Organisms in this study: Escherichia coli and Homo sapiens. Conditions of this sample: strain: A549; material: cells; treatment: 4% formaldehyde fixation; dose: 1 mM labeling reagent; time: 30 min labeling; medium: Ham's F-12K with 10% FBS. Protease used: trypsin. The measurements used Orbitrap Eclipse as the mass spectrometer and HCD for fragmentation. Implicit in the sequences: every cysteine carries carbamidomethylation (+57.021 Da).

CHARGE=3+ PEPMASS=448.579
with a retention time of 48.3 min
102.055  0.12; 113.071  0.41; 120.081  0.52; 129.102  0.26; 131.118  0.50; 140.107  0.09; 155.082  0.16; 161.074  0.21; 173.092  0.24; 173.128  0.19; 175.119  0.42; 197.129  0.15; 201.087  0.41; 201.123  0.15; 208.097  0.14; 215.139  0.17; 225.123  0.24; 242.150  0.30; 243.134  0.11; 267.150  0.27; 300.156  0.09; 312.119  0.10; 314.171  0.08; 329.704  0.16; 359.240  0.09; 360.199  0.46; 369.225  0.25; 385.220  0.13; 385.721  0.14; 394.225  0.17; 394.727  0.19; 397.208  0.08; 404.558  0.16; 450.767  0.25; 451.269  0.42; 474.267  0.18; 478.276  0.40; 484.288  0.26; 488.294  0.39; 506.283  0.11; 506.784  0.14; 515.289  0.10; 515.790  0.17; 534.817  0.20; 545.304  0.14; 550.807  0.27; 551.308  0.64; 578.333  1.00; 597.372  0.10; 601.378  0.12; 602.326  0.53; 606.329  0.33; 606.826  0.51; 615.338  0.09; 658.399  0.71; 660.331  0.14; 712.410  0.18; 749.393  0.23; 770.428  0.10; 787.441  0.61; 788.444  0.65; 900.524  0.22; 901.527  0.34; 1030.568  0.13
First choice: GMSISRPNAVVGR, probable
PTMs: none
Molecular formula: C55H98N20O17S
Theoretical neutral mass: 1342.7140 Da
Explained intensity: 16%
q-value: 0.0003
Fragment annotation:
* 578.333 = y11++
* 175.119 = y1
* 478.276 = y9++
* 484.288 = y5-NH3
* 161.074 = a2
* 534.817 = y10++
* 712.410 = y7